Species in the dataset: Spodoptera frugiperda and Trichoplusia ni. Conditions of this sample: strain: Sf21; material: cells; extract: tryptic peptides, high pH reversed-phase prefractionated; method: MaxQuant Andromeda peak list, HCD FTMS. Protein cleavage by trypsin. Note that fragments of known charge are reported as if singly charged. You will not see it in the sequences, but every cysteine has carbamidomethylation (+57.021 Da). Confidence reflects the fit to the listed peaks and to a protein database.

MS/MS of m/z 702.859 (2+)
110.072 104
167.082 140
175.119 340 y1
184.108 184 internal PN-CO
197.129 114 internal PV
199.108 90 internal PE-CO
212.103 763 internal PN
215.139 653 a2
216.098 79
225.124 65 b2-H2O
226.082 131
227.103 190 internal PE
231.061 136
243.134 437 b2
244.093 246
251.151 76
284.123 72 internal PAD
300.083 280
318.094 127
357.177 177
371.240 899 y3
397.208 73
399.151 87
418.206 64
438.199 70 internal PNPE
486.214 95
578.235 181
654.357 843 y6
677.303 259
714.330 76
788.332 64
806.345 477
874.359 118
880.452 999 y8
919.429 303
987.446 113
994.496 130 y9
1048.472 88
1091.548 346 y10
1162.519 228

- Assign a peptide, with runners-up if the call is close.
  EIAPNPEPADPVR - 99%

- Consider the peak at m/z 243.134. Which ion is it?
  Peak m/z 243.134 -> b2: the first 2 residues (EI), charge 1+.

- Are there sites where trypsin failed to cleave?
  No.

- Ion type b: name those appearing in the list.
  b2.

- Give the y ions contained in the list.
  y1, y3, y6, y8, y9 and y10.